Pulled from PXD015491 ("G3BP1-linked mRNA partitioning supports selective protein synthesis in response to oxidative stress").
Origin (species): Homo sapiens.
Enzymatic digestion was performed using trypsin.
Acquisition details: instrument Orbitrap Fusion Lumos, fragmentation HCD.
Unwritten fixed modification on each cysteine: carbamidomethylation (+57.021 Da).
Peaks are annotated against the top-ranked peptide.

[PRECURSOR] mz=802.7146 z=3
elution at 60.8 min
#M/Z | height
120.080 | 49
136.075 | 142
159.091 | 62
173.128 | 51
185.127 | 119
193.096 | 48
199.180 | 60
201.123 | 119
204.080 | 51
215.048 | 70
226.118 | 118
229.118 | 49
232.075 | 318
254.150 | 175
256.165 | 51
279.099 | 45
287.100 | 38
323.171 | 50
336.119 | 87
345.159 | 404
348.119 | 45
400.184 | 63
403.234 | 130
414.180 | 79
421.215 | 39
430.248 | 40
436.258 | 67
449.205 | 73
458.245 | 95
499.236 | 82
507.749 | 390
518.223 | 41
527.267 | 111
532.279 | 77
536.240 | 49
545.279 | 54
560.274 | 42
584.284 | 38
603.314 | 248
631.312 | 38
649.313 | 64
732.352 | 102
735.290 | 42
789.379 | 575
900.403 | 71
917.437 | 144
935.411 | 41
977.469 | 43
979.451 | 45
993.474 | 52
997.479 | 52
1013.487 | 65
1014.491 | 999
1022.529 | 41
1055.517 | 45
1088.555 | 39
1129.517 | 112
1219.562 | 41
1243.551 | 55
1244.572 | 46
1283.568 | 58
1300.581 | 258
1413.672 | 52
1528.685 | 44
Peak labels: 120.080 = imm F; 136.075 = imm Y; 173.128 = int IS-28; 185.127 = y1; 201.123 = int IS; 204.080 = a2; 226.118 = int PQ; 229.118 = int DI; 232.075 = b2; 256.165 = y2; 279.099 = int YD; 287.100 = int GND; 336.119 = int GYD; 345.159 = b3; 400.184 = int DIGN; 403.234 = y3; 430.248 = a4; 449.205 = int LGYD; 458.245 = b4; 499.236 = y9-17^2; 507.749 = y9^2; 527.267 = b5-18; 532.279 = y4; 545.279 = b5; 603.314 = y5; 732.352 = y6; 789.379 = y7; 900.403 = y8-17; 917.437 = y8; 993.474 = b9; 1014.491 = y9; 1088.555 = b10-18; 1129.517 = y10; 1243.551 = y11; 1300.581 = y12; 1413.672 = y13; 1528.685 = y14
Match: ACLISLGYDIGNDPQGEAEFAR[Label:13C(6)15N(4)]
Estimated confidence: 99%
PTMs: a heavy SILAC label on R22; Theoretical neutral mass: 2405.1197 Da; Bonds covered: 18 of 21; From protein: Alpha-actinin-1 (ACTN1, P12814); Residues whose order the peaks leave open: A1-C2, L6-Y8